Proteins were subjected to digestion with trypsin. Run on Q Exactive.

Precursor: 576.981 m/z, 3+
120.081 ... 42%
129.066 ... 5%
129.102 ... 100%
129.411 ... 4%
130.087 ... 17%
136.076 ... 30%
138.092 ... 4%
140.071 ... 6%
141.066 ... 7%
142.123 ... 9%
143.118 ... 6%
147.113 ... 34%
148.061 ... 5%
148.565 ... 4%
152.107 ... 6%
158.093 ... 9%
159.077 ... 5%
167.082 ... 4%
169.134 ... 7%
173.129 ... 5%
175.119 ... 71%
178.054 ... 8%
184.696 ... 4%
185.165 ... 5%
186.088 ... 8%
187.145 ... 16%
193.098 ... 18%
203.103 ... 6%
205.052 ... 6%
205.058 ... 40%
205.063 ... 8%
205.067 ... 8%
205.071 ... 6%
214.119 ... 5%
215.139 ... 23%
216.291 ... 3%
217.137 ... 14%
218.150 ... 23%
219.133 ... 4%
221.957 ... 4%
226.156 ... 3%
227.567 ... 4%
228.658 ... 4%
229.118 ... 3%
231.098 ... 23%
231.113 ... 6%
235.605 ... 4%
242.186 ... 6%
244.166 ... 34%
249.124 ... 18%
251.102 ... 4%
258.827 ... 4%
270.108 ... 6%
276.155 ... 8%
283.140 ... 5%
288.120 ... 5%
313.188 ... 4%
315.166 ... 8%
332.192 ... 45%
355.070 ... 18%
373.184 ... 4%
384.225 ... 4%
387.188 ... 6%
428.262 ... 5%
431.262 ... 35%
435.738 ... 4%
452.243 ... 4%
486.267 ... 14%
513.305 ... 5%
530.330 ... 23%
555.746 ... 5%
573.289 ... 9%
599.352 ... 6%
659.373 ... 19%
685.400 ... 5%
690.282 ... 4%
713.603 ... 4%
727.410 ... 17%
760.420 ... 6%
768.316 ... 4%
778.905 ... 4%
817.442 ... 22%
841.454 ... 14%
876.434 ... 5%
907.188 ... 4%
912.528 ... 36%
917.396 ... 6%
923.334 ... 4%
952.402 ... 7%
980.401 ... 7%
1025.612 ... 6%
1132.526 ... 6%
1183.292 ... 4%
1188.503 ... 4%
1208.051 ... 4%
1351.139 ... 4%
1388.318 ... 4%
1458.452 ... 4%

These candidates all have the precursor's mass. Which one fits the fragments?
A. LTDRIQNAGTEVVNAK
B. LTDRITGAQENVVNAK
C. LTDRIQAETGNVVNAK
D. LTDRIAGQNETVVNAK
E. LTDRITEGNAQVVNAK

A (LTDRIQNAGTEVVNAK).

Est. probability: 99%
Interpreted peaks: y1-H2O = 129.102, y1-NH3 = 130.087, y1 = 147.113, a2 = 187.145, b2 = 215.139, y2 = 218.150, internal-GTE-H2O = 270.108, internal-GTE = 288.120, internal-VVN = 313.188, y3-NH3 = 315.166, y3 = 332.192, internal-TDR = 373.184, internal-VVNA = 384.225, internal-GTEV = 387.188, y4 = 431.262, y9-H2O++ = 435.738, b4 = 486.267, y5-NH3 = 513.305, y5 = 530.330, b5 = 599.352, y6 = 659.373, b6 = 727.410, y7 = 760.420, y8 = 817.442, b7 = 841.454